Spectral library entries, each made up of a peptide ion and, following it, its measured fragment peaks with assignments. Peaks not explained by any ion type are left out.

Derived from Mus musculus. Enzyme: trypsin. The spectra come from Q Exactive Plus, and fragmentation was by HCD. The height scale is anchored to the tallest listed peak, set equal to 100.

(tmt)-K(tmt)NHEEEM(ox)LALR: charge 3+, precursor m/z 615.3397
110.071;8 H immonium
158.092;7 y1-NH3
175.119;31 y1
230.170;43 intact tag
271.176;4 y2-NH3
351.239;5 b2++
419.767;9 b3++
484.288;14 b4++
548.811;12 b5++
594.007;100 precursor-CH4SO+++
613.330;13 b6++
684.398;5 y6-CH4SO
942.481;5 y8-CH4SO
Chance of being right: 0.99

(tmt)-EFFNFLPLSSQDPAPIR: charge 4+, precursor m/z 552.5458
101.071;3 Q immonium
120.080;100 F immonium
141.101;10 int(PA-CO)
158.092;4 y1-NH3
169.096;11 int(PA)
175.118;42 y1
183.148;56 int(LP-CO)
193.131;4 y3++
211.143;30 int(LP)
230.169;9 intact tag
244.092;5 int(QD)
266.148;4 int(PAP)
271.175;4 y2-NH3
277.175;8 y5++
280.164;5 int(PLS-H2O)
298.174;11 int(PLS)
359.211;14 b1
368.227;36 y3-NH3
385.254;43 y3
418.154;4 int(SSQD)
439.265;6 y4-NH3
456.290;10 y4
478.283;3 a2
506.278;28 b2
536.316;10 y5-NH3
625.351;5 a3
628.290;8 int(PLSSQD)
653.346;18 b3
739.392;8 a4
767.388;59 b4
886.460;13 a5
914.455;23 b5
970.489;13 y9
1027.539;5 b6
1083.572;3 y10
Chance of being right: 0.99